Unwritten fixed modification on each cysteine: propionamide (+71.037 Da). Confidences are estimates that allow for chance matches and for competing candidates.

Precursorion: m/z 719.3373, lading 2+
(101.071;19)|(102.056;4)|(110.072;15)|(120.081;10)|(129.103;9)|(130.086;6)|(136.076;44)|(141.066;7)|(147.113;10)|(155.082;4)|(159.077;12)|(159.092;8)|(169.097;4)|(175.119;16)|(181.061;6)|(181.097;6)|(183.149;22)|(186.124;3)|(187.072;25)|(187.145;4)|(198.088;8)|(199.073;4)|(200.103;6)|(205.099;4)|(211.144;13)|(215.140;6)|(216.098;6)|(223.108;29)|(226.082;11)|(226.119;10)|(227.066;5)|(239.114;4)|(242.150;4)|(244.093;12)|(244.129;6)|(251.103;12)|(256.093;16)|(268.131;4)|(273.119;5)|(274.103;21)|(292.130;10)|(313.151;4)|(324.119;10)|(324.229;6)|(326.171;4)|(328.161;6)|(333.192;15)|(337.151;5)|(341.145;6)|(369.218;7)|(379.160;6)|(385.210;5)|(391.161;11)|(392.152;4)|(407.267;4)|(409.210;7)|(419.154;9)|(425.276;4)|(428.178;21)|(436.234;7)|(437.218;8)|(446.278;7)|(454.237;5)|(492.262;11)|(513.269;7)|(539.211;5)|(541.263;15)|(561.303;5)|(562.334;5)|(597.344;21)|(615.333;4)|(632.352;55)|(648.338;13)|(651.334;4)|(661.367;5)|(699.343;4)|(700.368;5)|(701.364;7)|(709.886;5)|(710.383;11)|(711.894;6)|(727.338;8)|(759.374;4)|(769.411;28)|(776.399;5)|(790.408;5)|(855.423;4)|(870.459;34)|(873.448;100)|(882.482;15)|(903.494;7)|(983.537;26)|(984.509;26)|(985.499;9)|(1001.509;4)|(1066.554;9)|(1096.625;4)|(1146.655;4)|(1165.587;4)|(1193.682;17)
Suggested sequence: GESYQPQSDIWK
Est. probability: 99%
Modified residues: none | Theoretical neutral mass: 1436.6572 Da | Share of listed intensity explained: 36% | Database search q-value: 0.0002
Fragment ions: y1 = 147.113, y2 = 333.192, y3 = 446.278, y4 = 561.303, y5 = 648.338, y6 = 776.399, y7 = 873.448, y8 = 1001.509, b2 = 187.072, b3 = 274.103, y1-H2O = 129.103, y1-NH3 = 130.086, y6-NH3 = 759.374, b3-H2O = 256.093, b4-H2O = 419.154, a2 = 159.077, int PQS = 313.151, int SYQ = 379.160, int PQSD = 428.178, int PQSDI = 541.263, int PQSDIW = 727.338, imm. Q = 101.071, imm. E = 102.056, imm. Y = 136.076, imm. W = 159.092
Likely also present: QDPILTHPVFNR/2 at m/z 718.89, with y1 = 175.119, b2 = 244.093, b3 = 341.145, y3 = 436.234, y5 = 632.352, y6 = 769.411, y7 = 870.459, y8 = 983.537, y9 = 1096.625, y10 = 1193.682

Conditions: The protein sample was treated with trypsin for digestion. The spectra were recorded on Q Exactive.